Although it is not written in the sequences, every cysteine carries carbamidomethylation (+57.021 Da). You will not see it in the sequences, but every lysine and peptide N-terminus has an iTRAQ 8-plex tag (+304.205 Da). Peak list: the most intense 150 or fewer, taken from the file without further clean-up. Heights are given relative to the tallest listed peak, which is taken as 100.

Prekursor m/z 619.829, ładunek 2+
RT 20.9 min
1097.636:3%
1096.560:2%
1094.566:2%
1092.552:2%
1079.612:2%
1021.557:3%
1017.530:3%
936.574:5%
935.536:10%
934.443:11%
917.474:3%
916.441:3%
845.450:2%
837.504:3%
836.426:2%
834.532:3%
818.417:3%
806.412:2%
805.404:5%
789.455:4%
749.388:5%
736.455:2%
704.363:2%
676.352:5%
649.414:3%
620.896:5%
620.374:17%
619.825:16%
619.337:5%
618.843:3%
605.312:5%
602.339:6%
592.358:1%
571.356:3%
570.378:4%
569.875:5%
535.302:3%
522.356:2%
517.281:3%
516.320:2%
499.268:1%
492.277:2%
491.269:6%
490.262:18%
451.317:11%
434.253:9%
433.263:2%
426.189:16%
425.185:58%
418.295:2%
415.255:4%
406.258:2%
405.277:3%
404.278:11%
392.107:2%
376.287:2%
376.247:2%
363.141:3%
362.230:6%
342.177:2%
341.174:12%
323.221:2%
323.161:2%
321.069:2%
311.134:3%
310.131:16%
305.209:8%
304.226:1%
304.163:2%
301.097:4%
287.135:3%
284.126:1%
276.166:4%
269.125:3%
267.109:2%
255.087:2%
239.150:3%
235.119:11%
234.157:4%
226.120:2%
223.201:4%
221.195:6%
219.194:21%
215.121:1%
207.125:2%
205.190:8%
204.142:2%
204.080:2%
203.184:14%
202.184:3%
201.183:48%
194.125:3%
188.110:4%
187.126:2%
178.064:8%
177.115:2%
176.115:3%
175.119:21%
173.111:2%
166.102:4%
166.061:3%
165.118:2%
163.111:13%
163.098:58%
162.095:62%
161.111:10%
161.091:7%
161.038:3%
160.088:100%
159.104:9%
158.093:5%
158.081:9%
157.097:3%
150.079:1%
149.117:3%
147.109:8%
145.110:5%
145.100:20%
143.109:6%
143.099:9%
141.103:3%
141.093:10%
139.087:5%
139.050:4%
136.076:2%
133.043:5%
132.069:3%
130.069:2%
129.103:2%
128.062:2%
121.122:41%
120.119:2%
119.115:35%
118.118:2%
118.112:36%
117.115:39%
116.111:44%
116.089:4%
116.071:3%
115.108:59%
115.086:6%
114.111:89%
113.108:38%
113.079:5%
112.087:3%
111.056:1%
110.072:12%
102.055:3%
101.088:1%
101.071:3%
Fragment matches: 175.12 is y1; 304.16 is y2; 490.26 is y4; 704.36 is y6; 805.40 is y7; 434.25 is b1; 535.30 is b2; 749.39 is b4; 836.43 is b5; 158.09 is y1-17; 287.14 is y2-17; 818.42 is b5-18; 917.47 is b6-18; 406.26 is a1; 619.83 is precursor(2+); 102.06 is imm E; 112.09 is imm R-17; 113.11 is reporter; 114.11 is reporter; 115.11 is reporter; 116.11 is reporter; 117.12 is reporter; 118.11 is reporter; 118.12 is reporter; 119.12 is reporter; 120.12 is reporter; 121.12 is reporter; 491.27 is y4 M+1; 492.28 is y4 M+2; 806.41 is y7 M+1
First choice: ETVDSVER (fairly confident)
Modifications: only the fixed ones
Calculated monoisotopic mass: 1237.6457 Da
Intensity explained: 36%
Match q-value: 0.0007
Protein match: Laminin subunit beta-1 (LAMB1, P07942)
Taxon: Homo sapiens
Neutral mass: 1237.643 Da

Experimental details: Species sampled: Homo sapiens. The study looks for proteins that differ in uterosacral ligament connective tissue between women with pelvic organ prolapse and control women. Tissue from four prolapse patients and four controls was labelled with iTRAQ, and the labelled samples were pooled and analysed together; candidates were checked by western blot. Sample details: material: uterosacral ligament connective tissue. Proteolysis: trypsin. What were the spectra measured on? Q Exactive.